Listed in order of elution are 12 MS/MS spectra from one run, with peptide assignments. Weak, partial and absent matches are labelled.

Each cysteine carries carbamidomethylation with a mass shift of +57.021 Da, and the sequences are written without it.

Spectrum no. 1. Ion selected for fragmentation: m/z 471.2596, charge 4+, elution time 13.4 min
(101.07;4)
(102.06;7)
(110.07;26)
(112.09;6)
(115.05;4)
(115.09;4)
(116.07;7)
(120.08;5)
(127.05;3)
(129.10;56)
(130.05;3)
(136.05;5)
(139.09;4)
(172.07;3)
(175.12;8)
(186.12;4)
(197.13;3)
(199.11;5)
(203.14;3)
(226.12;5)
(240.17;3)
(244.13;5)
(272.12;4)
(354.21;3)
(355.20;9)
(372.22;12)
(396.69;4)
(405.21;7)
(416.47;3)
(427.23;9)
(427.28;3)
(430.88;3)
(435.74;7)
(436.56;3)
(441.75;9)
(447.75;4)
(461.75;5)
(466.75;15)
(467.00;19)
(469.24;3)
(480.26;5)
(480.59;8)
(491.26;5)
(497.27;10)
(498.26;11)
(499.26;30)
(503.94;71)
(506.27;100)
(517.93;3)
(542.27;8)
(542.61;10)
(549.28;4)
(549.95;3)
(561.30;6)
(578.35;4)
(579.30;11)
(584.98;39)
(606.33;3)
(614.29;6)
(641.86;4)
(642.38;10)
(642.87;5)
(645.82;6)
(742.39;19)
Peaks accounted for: 102.06 -> imm(E) | 110.07 -> imm(H) | 112.09 -> imm(R-17) | 129.10 -> b2(2+) | 203.14 -> y2 | 226.12 -> y4-18(2+) | 240.17 -> b2-17 | 244.13 -> internal-KD | 354.21 -> b3-18 | 355.20 -> b3-17 | 372.22 -> b3 | 427.23 -> b7-17(2+) | 435.74 -> b7(2+) | 441.75 -> y7(2+) | 466.75 -> parent-17(4+) | 467.00 -> parent-17(4+) isotope | 469.24 -> y4 | 491.26 -> b8-18(2+) | 497.27 -> y8-18(2+) | 499.26 -> internal-DLRN | 503.94 -> y12(3+) | 506.27 -> y8(2+) | 542.27 -> y13(3+) | 542.61 -> y13(3+) isotope | 584.98 -> y14(3+)
Peptide: KKDLRNDERTRHELA with an M+1 precursor
Confidence: 99%
Lower-ranked matches: none close

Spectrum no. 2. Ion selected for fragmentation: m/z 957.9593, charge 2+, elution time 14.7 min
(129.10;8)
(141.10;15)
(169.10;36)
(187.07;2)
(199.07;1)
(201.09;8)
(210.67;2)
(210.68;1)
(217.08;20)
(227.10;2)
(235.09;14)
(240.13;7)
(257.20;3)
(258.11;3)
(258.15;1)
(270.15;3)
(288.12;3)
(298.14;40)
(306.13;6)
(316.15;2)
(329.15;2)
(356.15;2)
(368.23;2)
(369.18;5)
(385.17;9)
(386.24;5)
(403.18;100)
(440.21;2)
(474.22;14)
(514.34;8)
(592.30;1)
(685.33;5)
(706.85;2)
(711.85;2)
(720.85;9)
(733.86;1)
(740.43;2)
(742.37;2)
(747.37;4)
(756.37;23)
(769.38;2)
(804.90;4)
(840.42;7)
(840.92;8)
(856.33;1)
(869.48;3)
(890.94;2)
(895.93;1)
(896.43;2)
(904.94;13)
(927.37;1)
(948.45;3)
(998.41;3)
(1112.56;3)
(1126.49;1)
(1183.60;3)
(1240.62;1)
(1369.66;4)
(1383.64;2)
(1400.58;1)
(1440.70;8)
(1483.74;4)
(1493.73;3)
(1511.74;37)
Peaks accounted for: 141.10 -> internal-AP-28 | 169.10 -> internal-AP | 187.07 -> internal-EG | 201.09 -> internal-EA | 217.08 -> y2-18 | 227.10 -> internal-PE | 235.09 -> y2 | 240.13 -> internal-AAP | 257.20 -> b2 | 258.11 -> internal-GEA | 258.15 -> internal-KE | 288.12 -> y3-18 | 298.14 -> internal-PAE | 306.13 -> y3 | 329.15 -> internal-AGEA | 356.15 -> internal-PEE | 368.23 -> b3-18 | 369.18 -> internal-EAAP | 385.17 -> y4-18 | 386.24 -> b3 | 403.18 -> y4 | 474.22 -> y5 | 514.34 -> b4 | 592.30 -> b11(2+) | 685.33 -> b13(2+) | 711.85 -> b14-18(2+) | 720.85 -> b14(2+) | 740.43 -> b6 | 747.37 -> b15-18(2+) | 756.37 -> b15(2+) | 804.90 -> b16(2+) | 840.42 -> b17(2+) | 840.92 -> b17(2+) isotope | 869.48 -> b7 | 895.93 -> b18-18(2+) | 896.43 -> b18-17(2+) | 904.94 -> b18(2+) | 948.45 -> parent-18(2+) | 1112.56 -> b10 | 1183.60 -> b11 | 1240.62 -> b12 | 1369.66 -> b13 | 1400.58 -> y15 | 1440.70 -> b14 | 1483.74 -> a15 | 1493.73 -> b15-18 | 1511.74 -> b15
Peptide: KKEKPEEGGEAGEAAPAES with an M+1 precursor
Confidence: 99%
Lower-ranked matches: none close

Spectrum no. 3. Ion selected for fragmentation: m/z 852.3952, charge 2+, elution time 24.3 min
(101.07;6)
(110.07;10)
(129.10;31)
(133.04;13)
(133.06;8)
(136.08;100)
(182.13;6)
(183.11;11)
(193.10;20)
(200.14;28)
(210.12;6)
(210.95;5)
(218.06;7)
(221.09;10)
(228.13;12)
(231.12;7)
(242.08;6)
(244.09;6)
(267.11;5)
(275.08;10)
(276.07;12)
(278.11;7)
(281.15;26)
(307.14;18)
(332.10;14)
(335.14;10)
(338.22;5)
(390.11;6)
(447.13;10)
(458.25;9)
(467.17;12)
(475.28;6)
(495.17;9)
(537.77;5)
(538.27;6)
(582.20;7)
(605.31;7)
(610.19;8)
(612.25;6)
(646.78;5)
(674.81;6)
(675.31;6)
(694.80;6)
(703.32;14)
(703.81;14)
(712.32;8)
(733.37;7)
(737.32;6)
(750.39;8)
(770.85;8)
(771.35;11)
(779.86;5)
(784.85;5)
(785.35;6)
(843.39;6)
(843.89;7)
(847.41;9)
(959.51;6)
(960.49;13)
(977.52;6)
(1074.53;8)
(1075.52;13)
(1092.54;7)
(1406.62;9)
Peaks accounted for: 101.07 -> a1 | 110.07 -> imm(H) | 133.04 -> imm(C(cam)) | 136.08 -> imm(Y) | 193.10 -> internal-GY-28 | 200.14 -> a2 | 210.12 -> b2-18 | 218.06 -> internal-CG | 221.09 -> internal-GY | 228.13 -> b2 | 267.11 -> internal-HE | 275.08 -> internal-CGG | 276.07 -> internal-DC | 278.11 -> internal-GGY | 281.15 -> y2 | 332.10 -> internal-CGGG | 335.14 -> internal-GGGY | 338.22 -> b3-18 | 390.11 -> internal-DCGG | 475.28 -> b4-18 | 537.77 -> b9-18(2+) | 538.27 -> b9-17(2+) | 605.31 -> b5-17 | 612.25 -> y6 | 674.81 -> b12-18(2+) | 675.31 -> b12-18(2+) isotope | 703.32 -> b13-18(2+) | 703.81 -> b13-17(2+) | 712.32 -> b13(2+) | 733.37 -> b6-17 | 750.39 -> b6 | 779.86 -> y14-17(2+) | 784.85 -> b14-18(2+) | 785.35 -> b14-18(2+) isotope | 843.39 -> parent-18(2+) | 843.89 -> parent-17(2+) | 847.41 -> b7-17 | 959.51 -> b8-18 | 960.49 -> b8-17 | 977.52 -> b8 | 1074.53 -> b9-18 | 1075.52 -> b9-17 | 1092.54 -> b9 | 1406.62 -> b13-17
Peptide: QVKHEQNIDCGGGYV
Confidence: 90%
Lower-ranked matches: none close

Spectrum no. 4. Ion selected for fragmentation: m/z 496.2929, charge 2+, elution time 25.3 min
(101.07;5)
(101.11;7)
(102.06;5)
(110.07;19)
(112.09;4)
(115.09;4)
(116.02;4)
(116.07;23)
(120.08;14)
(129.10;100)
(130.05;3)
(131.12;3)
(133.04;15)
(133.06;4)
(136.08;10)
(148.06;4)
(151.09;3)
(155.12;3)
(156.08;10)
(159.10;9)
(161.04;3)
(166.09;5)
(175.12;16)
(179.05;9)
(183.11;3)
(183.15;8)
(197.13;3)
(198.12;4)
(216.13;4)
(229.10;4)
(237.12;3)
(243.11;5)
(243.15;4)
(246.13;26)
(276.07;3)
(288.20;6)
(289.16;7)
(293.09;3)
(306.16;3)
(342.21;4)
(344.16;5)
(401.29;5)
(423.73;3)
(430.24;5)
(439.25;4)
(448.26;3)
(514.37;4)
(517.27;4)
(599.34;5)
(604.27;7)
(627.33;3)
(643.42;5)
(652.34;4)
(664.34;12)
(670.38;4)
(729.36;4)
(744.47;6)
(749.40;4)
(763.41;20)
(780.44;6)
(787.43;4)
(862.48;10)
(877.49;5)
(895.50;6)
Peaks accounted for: 101.11 -> a1 | 112.09 -> imm(R-17) | 120.08 -> imm(F) | 133.06 -> y2 | 289.16 -> y3 | 517.27 -> y5 | 664.34 -> y6 | 763.41 -> y7 | 862.48 -> y8
Peptide: KVVFIDRGG with an M+1 precursor
Confidence: 90%
Lower-ranked matches: none close

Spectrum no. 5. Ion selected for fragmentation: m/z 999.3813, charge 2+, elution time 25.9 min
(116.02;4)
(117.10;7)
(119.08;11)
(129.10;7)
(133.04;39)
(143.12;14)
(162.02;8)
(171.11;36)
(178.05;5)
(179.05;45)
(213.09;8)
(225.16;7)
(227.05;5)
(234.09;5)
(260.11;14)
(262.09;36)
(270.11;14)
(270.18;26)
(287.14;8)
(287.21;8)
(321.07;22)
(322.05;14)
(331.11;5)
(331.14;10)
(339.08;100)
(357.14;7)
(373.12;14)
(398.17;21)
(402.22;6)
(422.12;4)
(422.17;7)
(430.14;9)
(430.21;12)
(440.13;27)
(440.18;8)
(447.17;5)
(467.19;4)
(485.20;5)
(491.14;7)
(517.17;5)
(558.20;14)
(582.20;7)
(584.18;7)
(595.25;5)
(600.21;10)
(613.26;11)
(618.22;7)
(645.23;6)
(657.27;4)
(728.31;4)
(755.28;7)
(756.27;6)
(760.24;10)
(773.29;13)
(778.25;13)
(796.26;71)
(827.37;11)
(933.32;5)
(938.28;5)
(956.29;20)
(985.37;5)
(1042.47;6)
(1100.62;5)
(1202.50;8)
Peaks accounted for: 133.04 -> imm(C(cam)) | 143.12 -> a2 | 171.11 -> b2 | 179.05 -> y1 | 213.09 -> internal-PD | 234.09 -> internal-TC-28 | 260.11 -> internal-VC | 262.09 -> internal-TC | 270.11 -> internal-PDG | 270.18 -> b3 | 321.07 -> y2-18 | 339.08 -> y2 | 357.14 -> internal-PDGS | 373.12 -> internal-CPD | 398.17 -> internal-PDGQ | 402.22 -> a4 | 422.12 -> y3-18 | 430.14 -> internal-CPDG | 430.21 -> b4 | 440.13 -> y3 | 485.20 -> internal-PDGQS | 584.18 -> y5 | 613.26 -> internal-PDGQSQ | 618.22 -> internal-PDGSTC | 778.25 -> y7-18 | 796.26 -> y7 | 827.37 -> b8 | 938.28 -> y8-18 | 956.29 -> y8 | 1042.47 -> b10 | 1202.50 -> b11
Peptide: AVVCPDGQSQCPDGSTCC
Confidence: 99%
Lower-ranked matches: none close

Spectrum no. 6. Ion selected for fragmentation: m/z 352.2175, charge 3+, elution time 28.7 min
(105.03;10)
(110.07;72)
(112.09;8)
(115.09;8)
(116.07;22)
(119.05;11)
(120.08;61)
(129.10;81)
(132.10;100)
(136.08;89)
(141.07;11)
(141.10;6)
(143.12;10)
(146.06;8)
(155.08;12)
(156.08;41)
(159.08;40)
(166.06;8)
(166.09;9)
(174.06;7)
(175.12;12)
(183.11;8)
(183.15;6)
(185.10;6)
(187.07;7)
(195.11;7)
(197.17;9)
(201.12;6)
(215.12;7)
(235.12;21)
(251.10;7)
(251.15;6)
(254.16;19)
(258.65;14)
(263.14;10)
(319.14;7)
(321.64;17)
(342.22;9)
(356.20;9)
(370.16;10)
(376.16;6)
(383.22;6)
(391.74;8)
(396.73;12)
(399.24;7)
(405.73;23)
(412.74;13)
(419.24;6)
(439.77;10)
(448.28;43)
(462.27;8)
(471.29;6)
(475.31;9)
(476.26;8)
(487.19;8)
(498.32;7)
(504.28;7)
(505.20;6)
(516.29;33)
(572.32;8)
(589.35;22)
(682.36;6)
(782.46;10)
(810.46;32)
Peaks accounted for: 112.09 -> imm(R-17) | 132.10 -> y1 | 396.73 -> b8-18(2+) | 399.24 -> b3 | 405.73 -> b8(2+) | 462.27 -> b9(2+) | 498.32 -> b4 | 782.46 -> a8 | 810.46 -> b8
Peptide: KNRVPGTGLL
Confidence: 80%
Lower-ranked matches: none close

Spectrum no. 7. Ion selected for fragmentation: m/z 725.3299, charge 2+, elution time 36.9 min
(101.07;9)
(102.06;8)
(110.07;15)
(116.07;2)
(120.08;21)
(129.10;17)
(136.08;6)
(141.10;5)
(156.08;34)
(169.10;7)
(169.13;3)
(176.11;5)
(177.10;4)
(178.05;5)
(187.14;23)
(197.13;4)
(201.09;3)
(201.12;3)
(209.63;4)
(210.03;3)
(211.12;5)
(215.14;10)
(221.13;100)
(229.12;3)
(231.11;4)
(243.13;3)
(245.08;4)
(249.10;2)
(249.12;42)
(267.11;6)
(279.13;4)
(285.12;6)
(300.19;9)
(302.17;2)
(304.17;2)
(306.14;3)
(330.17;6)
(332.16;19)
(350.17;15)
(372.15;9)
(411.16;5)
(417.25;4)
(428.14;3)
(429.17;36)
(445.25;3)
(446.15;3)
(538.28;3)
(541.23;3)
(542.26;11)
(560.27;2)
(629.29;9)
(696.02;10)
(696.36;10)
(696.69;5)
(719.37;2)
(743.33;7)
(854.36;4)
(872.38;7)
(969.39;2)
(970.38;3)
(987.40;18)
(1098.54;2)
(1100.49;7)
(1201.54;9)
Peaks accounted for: 102.06 -> imm(E) | 110.07 -> imm(H) | 120.08 -> imm(F) | 156.08 -> y1 | 187.14 -> internal-TL-28 | 197.13 -> internal-TL-18 | 201.12 -> internal-SI | 215.14 -> internal-TL | 221.13 -> a2 | 229.12 -> internal-LD | 231.11 -> b2-18 | 245.08 -> internal-DE | 249.12 -> b2 | 267.11 -> y2-18 | 285.12 -> y2 | 306.14 -> y6-18(2+) | 330.17 -> internal-TLD | 332.16 -> b3-18 | 350.17 -> b3 | 372.15 -> y3 | 411.16 -> y4-18 | 429.17 -> y4 | 445.25 -> b4-18 | 446.15 -> internal-DENS | 542.26 -> y5 | 560.27 -> b5-18 | 629.29 -> y6 | 743.33 -> y7 | 854.36 -> y8-18 | 872.38 -> y8 | 969.39 -> y9-18 | 970.38 -> y9-17 | 987.40 -> y9 | 1100.49 -> y10 | 1201.54 -> y11
Peptide: TFTLDENSIGSEH
Confidence: 99%
Lower-ranked matches: none close

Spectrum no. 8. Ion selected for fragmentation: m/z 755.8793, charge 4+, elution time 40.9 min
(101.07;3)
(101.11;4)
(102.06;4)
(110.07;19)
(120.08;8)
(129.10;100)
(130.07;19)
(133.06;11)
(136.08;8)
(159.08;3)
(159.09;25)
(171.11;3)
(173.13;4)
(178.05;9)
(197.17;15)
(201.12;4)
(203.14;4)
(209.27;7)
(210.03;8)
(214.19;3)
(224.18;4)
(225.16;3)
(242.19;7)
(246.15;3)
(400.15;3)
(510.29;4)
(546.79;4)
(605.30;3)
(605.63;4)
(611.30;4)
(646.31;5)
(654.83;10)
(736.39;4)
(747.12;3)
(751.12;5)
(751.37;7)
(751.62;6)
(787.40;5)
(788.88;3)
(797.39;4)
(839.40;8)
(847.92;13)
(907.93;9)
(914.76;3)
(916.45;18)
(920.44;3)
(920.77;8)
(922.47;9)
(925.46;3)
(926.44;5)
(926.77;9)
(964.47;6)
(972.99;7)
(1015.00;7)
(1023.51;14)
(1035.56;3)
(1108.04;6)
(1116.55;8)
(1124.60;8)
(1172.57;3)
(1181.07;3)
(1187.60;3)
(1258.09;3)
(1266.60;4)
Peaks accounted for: 101.11 -> a1 | 102.06 -> imm(E) | 110.07 -> imm(H) | 133.06 -> y1 | 136.08 -> imm(Y) | 159.08 -> internal-GT | 159.09 -> imm(W) | 171.11 -> internal-IG | 173.13 -> internal-IS-28 | 201.12 -> internal-IS | 214.19 -> a2 | 224.18 -> b2-18 | 225.16 -> b2-17 | 242.19 -> b2 | 246.15 -> y2 | 546.79 -> y9(2+) | 646.31 -> y11-17(2+) | 654.83 -> y11(2+) | 751.12 -> parent-17(4+) | 751.37 -> parent-17(4+) isotope | 751.62 -> parent-17(4+) 2nd isotope | 787.40 -> b8 | 788.88 -> y14-17(2+) | 797.39 -> y14(2+) | 839.40 -> y15-17(2+) | 847.92 -> y15(2+) | 907.93 -> y16-17(2+) | 916.45 -> y16(2+) | 926.44 -> y25(3+) | 926.77 -> y25(3+) isotope | 964.47 -> y17-17(2+) | 972.99 -> y17(2+) | 1015.00 -> y18-17(2+) | 1023.51 -> y18(2+) | 1108.04 -> y19-17(2+) | 1116.55 -> y19(2+) | 1172.57 -> y20-17(2+) | 1181.07 -> y20(2+) | 1187.60 -> b11 | 1258.09 -> y22-17(2+) | 1266.60 -> y22(2+)
Peptide: KISGTGNEWTLHTIGDSERRGYAGWIN with an M+2 precursor
Confidence: 99%
Lower-ranked matches: none close

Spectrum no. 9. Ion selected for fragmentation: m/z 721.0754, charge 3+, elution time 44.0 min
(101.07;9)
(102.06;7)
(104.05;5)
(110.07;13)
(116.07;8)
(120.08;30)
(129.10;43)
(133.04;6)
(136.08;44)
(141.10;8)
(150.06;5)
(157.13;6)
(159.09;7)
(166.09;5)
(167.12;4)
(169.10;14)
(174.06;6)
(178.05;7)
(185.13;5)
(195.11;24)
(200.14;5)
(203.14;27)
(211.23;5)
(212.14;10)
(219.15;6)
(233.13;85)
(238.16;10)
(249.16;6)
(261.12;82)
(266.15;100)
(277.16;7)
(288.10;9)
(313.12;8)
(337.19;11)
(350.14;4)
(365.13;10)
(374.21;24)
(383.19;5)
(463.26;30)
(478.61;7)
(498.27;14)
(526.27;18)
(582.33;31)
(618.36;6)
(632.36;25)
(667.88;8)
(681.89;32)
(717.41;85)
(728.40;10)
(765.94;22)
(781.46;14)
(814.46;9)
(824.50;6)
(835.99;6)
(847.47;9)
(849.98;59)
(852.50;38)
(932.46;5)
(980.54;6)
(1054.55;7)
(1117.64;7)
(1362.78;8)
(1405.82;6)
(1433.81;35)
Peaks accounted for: 102.06 -> imm(E) | 136.08 -> imm(Y) | 169.10 -> b4-17(2+) | 185.13 -> y2-18 | 200.14 -> b2 | 203.14 -> y2 | 266.15 -> internal-APP | 337.19 -> b4-17 | 374.21 -> internal-PYL | 383.19 -> internal-GPLD | 463.26 -> y4 | 526.27 -> internal-PPAPY | 582.33 -> b6 | 632.36 -> b12(2+) | 681.89 -> b13(2+) | 717.41 -> b14(2+) | 728.40 -> y7 | 765.94 -> b15(2+) | 814.46 -> b16(2+) | 849.98 -> b17(2+) | 1362.78 -> b13 | 1405.82 -> a14 | 1433.81 -> b14
Peptide: KAGPLDPRTEVVVAPPAPYLA
Confidence: 90%
Lower-ranked matches: none close

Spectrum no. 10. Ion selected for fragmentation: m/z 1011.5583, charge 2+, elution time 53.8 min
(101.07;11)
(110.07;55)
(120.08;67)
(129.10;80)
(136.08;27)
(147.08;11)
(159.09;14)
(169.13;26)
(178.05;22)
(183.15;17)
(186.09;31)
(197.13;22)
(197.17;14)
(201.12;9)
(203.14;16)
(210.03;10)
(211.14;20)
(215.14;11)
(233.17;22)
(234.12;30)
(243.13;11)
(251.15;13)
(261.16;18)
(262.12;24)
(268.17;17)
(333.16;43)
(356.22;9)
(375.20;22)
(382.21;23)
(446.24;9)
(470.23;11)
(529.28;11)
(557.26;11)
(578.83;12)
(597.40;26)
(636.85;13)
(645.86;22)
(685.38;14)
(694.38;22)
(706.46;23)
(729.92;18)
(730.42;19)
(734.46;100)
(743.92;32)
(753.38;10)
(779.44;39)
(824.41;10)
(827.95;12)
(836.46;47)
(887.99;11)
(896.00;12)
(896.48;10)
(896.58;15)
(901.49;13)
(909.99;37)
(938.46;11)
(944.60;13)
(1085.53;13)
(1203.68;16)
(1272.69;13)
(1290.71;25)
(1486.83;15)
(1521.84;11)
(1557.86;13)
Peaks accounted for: 110.07 -> imm(H) | 120.08 -> imm(F) | 169.13 -> internal-PV-28 | 186.09 -> internal-AN | 197.13 -> internal-PV | 203.14 -> y2 | 215.14 -> internal-LE-28 | 233.17 -> internal-FL-28 | 234.12 -> internal-NF-28 | 243.13 -> internal-LE | 251.15 -> internal-LH | 261.16 -> internal-FL | 262.12 -> internal-NF | 268.17 -> internal-PLG | 333.16 -> internal-ANF | 356.22 -> internal-LEL | 375.20 -> internal-NFL | 382.21 -> internal-PVAN | 446.24 -> y4-18 | 470.23 -> internal-PLGSD | 529.28 -> internal-PVANF | 557.26 -> internal-PLGSDS | 597.40 -> b5 | 636.85 -> b12-18(2+) | 645.86 -> b12(2+) | 685.38 -> b13-18(2+) | 694.38 -> b13(2+) | 706.46 -> a6 | 734.46 -> b6 | 743.92 -> b14(2+) | 779.44 -> b15(2+) | 827.95 -> b16-17(2+) | 836.46 -> b16(2+) | 901.49 -> b17-17(2+) | 909.99 -> b17(2+) | 944.60 -> b8 | 1203.68 -> b11 | 1272.69 -> b12-18 | 1290.71 -> b12 | 1486.83 -> b14 | 1557.86 -> b15
Peptide: KLELLHPLGSDSPVANFLA with an M+1 precursor
Confidence: 99%
Lower-ranked matches: none close

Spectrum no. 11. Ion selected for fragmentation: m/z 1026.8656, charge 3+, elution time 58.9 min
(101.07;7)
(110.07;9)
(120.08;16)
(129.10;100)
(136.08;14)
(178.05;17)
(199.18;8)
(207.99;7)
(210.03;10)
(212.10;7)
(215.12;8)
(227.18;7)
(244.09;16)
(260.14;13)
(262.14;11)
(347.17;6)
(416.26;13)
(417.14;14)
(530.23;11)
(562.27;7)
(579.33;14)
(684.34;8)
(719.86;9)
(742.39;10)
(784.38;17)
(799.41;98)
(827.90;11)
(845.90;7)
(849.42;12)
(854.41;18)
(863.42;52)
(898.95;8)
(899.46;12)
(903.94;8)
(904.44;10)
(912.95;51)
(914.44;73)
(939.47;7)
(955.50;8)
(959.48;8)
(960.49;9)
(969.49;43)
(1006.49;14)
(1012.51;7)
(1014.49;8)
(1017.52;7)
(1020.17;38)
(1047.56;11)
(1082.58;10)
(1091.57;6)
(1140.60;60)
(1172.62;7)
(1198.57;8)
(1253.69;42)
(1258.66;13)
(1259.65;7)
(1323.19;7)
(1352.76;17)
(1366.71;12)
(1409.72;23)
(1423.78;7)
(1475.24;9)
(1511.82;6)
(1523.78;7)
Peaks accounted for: 101.07 -> imm(Q) | 136.08 -> imm(Y) | 199.18 -> internal-LL-28 | 227.18 -> internal-LL | 260.14 -> b2 | 347.17 -> b3 | 416.26 -> y4 | 562.27 -> b5 | 579.33 -> y5 | 684.34 -> b12(2+) | 719.86 -> b13(2+) | 742.39 -> y6 | 784.38 -> b14(2+) | 799.41 -> y7 | 827.90 -> b15(2+) | 854.41 -> b16-18(2+) | 863.42 -> b16(2+) | 903.94 -> b17-18(2+) | 904.44 -> b17-17(2+) | 912.95 -> b17(2+) | 914.44 -> y8 | 960.49 -> b18-18(2+) | 969.49 -> b18(2+) | 1017.52 -> b19-17(2+) | 1047.56 -> y19(2+) | 1082.58 -> b20(2+) | 1140.60 -> y10 | 1172.62 -> y21(2+) | 1253.69 -> y11 | 1258.66 -> y23(2+) | 1352.76 -> y12 | 1409.72 -> y26(2+) | 1475.24 -> y27(2+)
Peptide: KMSSQTAYSRNLAESAVLLLDGYYGRAI with an M+1 precursor
Confidence: 99%
Lower-ranked matches: none close

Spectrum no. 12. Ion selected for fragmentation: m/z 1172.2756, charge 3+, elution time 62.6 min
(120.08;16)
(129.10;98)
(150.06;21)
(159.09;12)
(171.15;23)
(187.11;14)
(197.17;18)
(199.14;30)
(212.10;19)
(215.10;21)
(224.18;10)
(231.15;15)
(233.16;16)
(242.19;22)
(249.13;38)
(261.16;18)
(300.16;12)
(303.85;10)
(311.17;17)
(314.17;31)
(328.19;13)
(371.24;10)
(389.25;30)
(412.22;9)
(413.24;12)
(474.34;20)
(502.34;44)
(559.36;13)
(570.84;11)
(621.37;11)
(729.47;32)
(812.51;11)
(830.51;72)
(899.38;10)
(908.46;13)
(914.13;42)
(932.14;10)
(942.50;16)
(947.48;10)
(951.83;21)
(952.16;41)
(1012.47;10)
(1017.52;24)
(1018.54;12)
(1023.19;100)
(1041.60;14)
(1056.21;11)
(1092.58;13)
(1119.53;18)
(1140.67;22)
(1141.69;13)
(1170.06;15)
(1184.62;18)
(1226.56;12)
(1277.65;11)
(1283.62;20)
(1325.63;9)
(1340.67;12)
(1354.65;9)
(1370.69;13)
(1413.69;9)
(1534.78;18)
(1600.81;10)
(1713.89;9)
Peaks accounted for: 120.08 -> imm(F) | 150.06 -> y1 | 159.09 -> imm(W) | 224.18 -> b2-18 | 242.19 -> b2 | 249.13 -> y2 | 300.16 -> internal-GEL | 311.17 -> internal-PNV | 314.17 -> internal-VDV | 328.19 -> internal-LVD | 371.24 -> b3-18 | 389.25 -> b3 | 412.22 -> internal-TPNV | 413.24 -> internal-VDVV | 474.34 -> a4 | 502.34 -> b4 | 559.36 -> b5 | 570.84 -> b11(2+) | 621.37 -> b12(2+) | 729.47 -> b7 | 812.51 -> b8-18 | 830.51 -> b8 | 942.50 -> y9-18 | 1018.54 -> b19(2+) | 1041.60 -> b10 | 1140.67 -> b11 | 1184.62 -> b22(2+) | 1277.65 -> b23(2+) | 1370.69 -> b25(2+) | 1600.81 -> b15 | 1713.89 -> b16
Peptide: KLFIGGLTPNVTEDDLKGHFGQWGELVDVVVM with an M+1 precursor
Confidence: 99%
Lower-ranked matches: none close

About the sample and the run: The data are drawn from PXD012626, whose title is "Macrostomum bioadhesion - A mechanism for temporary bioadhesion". Sample: Macrostomum lignano. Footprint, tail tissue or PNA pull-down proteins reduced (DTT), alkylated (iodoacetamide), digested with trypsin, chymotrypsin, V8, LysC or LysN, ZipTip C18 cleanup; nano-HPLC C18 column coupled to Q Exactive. The sample: strain: DV1; material: tail tissue; extract: deglycosylated. Proteins were digested with Lys-N. Setup: Q Exactive, HCD.